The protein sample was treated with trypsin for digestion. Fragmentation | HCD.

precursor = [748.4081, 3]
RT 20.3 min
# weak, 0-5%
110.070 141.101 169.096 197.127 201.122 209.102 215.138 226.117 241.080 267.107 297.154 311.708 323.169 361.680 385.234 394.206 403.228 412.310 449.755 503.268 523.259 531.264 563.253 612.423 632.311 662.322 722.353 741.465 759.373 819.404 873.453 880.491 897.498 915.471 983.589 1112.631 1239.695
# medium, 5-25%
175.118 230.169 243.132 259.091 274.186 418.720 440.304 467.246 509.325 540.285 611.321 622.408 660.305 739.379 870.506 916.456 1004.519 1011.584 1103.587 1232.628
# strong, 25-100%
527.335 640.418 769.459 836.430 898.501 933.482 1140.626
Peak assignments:
ion	m/z
y1	175.118
y2	274.186
y3	403.228
y4	540.285
y5	611.321
y6	739.379
y7	836.430
y7(2+)	418.720
y8	933.482
y8(2+)	467.246
y9	1004.519
y10	1103.587
y11	1232.628
b2	440.304
b3	527.335
b4	640.418
b5	769.459
b6	898.501
b7	1011.584
b8	1140.626
b9	1239.695
y4-17	523.259
y6-17	722.353
y6-17(2+)	361.680
y7-17	819.404
y8-18	915.471
y8-17	916.456
b3-18	509.325
b4-18	622.408
b6-18	880.491
a2	412.310
a4	612.423
a5	741.465
a6	870.506
a7	983.589
a8	1112.631
int. AP-28	141.101
int. AP	169.096
int. LS	201.122
int. AH	209.102
int. IE-28	215.138
int. PQ	226.117
int. EE-18	241.080
int. IE	243.132
int. EE	259.091
int. HE	267.107
int. PQA	297.154
int. PPQ	323.169
int. APPQ	394.206
int. PPQAH	531.264
int. PQAHE	563.253
int. PPQAHE	660.305
int. PQAHEV	662.322
immonium H	110.070
tag ion	230.169
Proposed peptide: (tmt)-PLSIEEIEVAPPQAHEVR [firm]
Chemical formula: C97[13C]4H164N25[15N]O31
Monoisotopic mass: 2242.2160 Da
Error: -6.0 ppm
Matched intensity: 96%
Neutral mass: 2242.202 Da
Residues the ladder does not order: P1-L2